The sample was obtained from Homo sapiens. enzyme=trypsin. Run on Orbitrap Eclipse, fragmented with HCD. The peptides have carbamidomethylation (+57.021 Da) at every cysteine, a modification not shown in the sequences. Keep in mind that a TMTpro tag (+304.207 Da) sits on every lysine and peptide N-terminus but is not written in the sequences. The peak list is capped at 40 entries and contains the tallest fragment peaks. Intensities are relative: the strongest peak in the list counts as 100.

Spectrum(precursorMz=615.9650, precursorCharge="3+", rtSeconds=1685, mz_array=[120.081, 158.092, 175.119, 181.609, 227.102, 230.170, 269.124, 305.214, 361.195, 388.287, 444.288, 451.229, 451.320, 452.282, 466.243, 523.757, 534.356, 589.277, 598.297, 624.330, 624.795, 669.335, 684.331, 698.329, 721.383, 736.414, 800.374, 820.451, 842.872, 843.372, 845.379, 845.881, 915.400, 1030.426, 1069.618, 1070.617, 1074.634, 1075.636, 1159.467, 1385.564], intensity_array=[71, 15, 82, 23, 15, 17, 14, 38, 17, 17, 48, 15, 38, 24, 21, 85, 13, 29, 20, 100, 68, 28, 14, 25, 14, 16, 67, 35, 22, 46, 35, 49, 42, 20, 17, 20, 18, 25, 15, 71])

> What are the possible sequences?
RPEEDDMAFFER
Estimated probability: 0.99
Next best: none

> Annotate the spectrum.
immonium F 120.081 | y1-NH3 158.092 | y1 175.119 | int(PE) 227.102 | intact tag 305.214 | y3 451.229 | b5 2+ 466.243 | b6 2+ 523.757 | b7 2+ 589.277 | y4 598.297 | b8 2+ 624.795 | y5 669.335 | b9 2+ 698.329 | y6 800.374 | y7 915.400 | y8 1030.426 | y9 1159.467 | y11 1385.564

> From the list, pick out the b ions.
b5, b6, b7, b8 and b9.